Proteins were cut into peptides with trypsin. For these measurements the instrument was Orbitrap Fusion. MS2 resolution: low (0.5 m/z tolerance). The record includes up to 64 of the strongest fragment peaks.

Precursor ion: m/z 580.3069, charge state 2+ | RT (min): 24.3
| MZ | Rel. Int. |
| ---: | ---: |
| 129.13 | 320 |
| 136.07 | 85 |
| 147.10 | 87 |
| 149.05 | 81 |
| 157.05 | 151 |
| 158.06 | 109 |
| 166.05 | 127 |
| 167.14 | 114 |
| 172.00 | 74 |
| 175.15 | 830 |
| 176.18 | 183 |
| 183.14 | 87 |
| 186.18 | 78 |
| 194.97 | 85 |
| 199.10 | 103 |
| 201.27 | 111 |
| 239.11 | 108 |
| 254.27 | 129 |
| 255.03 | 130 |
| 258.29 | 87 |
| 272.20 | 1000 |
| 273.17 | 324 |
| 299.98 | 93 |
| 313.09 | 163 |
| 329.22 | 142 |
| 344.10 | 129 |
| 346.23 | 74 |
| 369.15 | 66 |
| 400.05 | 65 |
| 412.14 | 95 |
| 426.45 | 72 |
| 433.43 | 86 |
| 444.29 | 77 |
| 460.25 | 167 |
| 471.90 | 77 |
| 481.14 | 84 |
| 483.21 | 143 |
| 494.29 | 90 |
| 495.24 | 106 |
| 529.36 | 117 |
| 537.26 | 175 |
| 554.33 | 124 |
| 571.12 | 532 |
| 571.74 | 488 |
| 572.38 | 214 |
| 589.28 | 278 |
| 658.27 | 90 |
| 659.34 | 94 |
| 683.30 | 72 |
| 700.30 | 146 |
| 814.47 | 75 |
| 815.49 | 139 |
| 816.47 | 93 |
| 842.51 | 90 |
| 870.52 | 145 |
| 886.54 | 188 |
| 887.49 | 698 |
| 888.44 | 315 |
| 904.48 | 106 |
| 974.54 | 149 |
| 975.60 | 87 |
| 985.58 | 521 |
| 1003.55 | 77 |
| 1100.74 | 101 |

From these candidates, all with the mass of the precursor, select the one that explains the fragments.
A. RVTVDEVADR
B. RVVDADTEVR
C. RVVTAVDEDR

RVTVDEVADR, option A.

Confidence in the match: near certain
Interpreted peaks:
ion	m/z
y1	175.15
y4	460.25
y5	589.28
y8	904.48
y9	1003.55
b6	700.30
b8	870.52
b9	985.58
y1-H2O	157.05
y8-H2O	886.54
b2-NH3	239.11
b5-NH3	554.33
b6-NH3	683.30
a1	129.13
a3	329.22
p-H2O^2+	571.12